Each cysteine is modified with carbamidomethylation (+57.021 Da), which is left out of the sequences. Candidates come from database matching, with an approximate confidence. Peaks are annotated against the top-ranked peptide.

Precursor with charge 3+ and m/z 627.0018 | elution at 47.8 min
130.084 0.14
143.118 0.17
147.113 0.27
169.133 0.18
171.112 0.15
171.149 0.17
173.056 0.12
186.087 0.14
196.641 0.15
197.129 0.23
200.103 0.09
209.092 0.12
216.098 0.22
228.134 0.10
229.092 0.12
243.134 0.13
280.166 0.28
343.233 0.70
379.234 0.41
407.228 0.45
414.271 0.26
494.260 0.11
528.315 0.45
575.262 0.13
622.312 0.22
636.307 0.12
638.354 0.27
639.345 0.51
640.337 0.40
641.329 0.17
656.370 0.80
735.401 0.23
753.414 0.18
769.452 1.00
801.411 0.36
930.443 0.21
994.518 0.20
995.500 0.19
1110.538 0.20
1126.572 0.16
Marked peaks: 130.084 y_1-NH3, 143.118 IG-CO internal, 147.113 y_1, 169.133 PV-CO internal, 171.112 IG internal, 173.056 GD internal, 186.087 GQ internal, 197.129 PV internal, 209.092 b_2-H2O, 216.098 SQ internal, 343.233 y_3, 407.228 b_4-H2O, 414.271 y_4, 494.260 b_5-H2O, 528.315 y_5, 622.312 b_6-H2O, 639.345 y_6-NH3, 640.337 b_6, 656.370 y_6, 735.401 b_7-H2O, 753.414 b_7, 769.452 y_7, 1110.538 b_11, 1126.572 y_11
Plausible peptides:
#1 EPVVSQIGDGQIQNAPVK (highly likely, 90%)
PTMs: none
Chemical formula: C81H135N23O28
Monoisotopic mass: 1877.9847 Da
Protein's organism: Sordaria macrospora
Neutral mass: 1877.984 Da
Residues the ladder does not order: E1-Q6, G8-Q11, P16-V17

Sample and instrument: The sample comes from Sordaria macrospora. The sample: strain: R19027 (wild type); genotype: wild type; genome: PRJNA391581; material: mycelium; time: 7 days; medium: BMM liquid medium; method: trypsin digestion, pH 8. The enzyme used for digestion was trypsin.